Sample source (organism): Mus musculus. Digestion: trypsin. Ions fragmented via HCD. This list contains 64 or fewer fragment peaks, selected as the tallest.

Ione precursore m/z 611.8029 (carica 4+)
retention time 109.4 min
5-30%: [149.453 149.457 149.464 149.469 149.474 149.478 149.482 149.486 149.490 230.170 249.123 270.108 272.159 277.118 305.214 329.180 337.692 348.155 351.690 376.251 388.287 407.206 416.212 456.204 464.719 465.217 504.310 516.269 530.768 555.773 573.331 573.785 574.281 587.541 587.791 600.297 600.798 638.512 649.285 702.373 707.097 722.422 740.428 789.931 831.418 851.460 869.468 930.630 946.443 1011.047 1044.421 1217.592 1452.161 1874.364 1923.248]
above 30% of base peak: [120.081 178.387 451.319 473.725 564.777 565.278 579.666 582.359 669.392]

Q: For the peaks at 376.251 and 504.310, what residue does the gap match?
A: Observed difference: 128.059. Matching residue: glutamine (Q). Residue mass: 128.059.

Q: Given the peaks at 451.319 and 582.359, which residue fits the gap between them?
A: Gap 131.040: methionine (M), residue mass 131.040.

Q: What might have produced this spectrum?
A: (+304.21)-AQS(+79.97)EEDLSALFEASMK(+304.21) - 99%

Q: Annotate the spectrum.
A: immonium F 120.081, internal-LSA 272.159, cleaved tag 305.214, internal-FEA 348.155, b1 376.251, y1 451.319, b2 504.310, b3-H3PO4 573.331, y2 582.359, y3 669.392, b4-H3PO4 702.373, y4-H2O 722.422, y4 740.428, b5-H3PO4 831.418, y5-H2O 851.460, y5 869.468, b6-H3PO4 946.443, b6 1044.421, b9-H3PO4 1217.592